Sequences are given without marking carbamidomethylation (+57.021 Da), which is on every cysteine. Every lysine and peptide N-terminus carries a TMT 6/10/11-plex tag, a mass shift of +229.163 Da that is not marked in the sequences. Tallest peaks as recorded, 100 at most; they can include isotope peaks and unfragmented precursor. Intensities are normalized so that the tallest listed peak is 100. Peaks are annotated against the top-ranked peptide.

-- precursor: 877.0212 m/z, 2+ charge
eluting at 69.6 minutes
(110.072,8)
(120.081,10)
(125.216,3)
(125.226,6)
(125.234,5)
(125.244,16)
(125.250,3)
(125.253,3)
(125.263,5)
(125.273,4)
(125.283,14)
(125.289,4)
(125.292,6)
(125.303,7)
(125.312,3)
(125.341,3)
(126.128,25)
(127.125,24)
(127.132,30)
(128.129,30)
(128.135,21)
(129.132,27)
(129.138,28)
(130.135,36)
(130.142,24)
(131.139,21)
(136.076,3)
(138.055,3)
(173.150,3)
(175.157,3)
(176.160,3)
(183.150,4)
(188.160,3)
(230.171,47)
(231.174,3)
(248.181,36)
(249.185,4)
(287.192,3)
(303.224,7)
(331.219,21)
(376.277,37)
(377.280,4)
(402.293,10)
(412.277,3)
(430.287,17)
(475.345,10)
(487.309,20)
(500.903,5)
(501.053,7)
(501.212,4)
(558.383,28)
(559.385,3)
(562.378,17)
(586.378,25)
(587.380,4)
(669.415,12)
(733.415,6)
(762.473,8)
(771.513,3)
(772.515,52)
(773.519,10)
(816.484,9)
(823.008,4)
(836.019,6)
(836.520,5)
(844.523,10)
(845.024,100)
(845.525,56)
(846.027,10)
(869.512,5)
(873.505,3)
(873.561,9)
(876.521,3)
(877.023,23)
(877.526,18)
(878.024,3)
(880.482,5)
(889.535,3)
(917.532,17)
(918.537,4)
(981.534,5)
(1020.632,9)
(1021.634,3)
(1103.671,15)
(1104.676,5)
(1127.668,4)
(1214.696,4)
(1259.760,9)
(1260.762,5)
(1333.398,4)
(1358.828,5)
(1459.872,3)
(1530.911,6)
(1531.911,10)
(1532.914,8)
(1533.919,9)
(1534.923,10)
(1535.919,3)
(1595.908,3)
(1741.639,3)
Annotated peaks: 376.277 y1, 475.345 y2, 562.378 y3, 772.515 y5, 873.561 y6, 1020.632 y7, 331.219 b1, 430.287 b2, 487.309 b3, 586.378 b4, 733.415 b5, 880.482 b6, 981.534 b7, 1103.671 y8-CH4SO, 1259.760 y10-CH4SO, 1358.828 y11-CH4SO, 412.277 b2-H2O, 669.415 b5-CH4SO, 816.484 b6-CH4SO, 917.532 b7-CH4SO, 1127.668 b9-CH4SO, 1214.696 b10-CH4SO, 303.224 a1, 402.293 a2, 558.383 a4, 845.024 p-CH4SO++, 877.023 p++, 120.081 F immonium, 230.171 cleaved tag, 126.128 reporter ion, 127.125 reporter ion, 127.132 reporter ion, 128.129 reporter ion, 128.135 reporter ion, 129.132 reporter ion, 129.138 reporter ion, 130.135 reporter ion, 130.142 reporter ion, 131.139 reporter ion, 231.174 cleaved tag isotope, 377.280 y1 isotope, 559.385 a4 isotope, 587.380 b4 isotope, 773.519 y5 isotope, 845.525 p-CH4SO++ isotope, 846.027 p-CH4SO++ 2nd isotope, 877.526 p++ isotope, 878.024 p++ 2nd isotope, 918.537 b7-CH4SO isotope, 1021.634 y7 isotope, 1104.676 y8-CH4SO isotope, 1260.762 y10-CH4SO isotope
Peptide: TVGVM[Oxidation]FTPLSVK
ID confidence: very strong
Calculated mass: 1752.0261 Da | Bonds covered: 10 of 11 | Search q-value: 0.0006 | Precursor neutral mass: 1752.028 Da | Residues the ladder does not order: P8-L9

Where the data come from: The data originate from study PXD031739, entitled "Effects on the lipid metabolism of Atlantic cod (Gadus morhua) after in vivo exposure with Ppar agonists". Sampled organism(s): Gadus morhua. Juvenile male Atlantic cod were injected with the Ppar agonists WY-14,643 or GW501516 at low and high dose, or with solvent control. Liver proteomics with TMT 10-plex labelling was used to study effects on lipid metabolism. The digesting enzyme was trypsin. Recorded with HCD fragmentation (instrument: Q Exactive).